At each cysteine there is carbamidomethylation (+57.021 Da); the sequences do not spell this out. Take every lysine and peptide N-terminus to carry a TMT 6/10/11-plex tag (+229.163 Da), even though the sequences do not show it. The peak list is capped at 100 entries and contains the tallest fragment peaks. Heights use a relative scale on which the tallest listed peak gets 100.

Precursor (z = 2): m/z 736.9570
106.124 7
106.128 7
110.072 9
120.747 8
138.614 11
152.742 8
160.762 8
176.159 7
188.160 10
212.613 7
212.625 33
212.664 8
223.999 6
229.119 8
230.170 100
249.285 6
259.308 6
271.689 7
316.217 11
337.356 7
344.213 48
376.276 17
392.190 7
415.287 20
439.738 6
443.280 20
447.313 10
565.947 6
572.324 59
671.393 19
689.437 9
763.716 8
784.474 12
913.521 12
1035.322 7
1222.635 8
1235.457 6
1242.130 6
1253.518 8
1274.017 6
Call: NVEVIELAK
Assignment confidence: 99%
Chemical formula: C61[13C]8H119N13[15N]2O19
Monoisotopic mass: 1471.9016 Da
Precursor mass error: -1.4 ppm
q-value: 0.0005
From protein: AP-3 complex subunit beta-1 (AP3B1, O00203)
Protein's organism: Homo sapiens
Observed mass: 1471.899 Da
What each peak is: 229.119 (int(VE)), 230.170 (whole tag), 316.217 (a1), 344.213 (b1), 376.276 (y1), 415.287 (a2), 443.280 (b2), 447.313 (y2), 572.324 (b3), 671.393 (b4), 689.437 (y4), 784.474 (b5), 913.521 (b6)

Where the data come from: The sample comes from Homo sapiens. Peptides were produced with trypsin as the protease. Ions fragmented via HCD.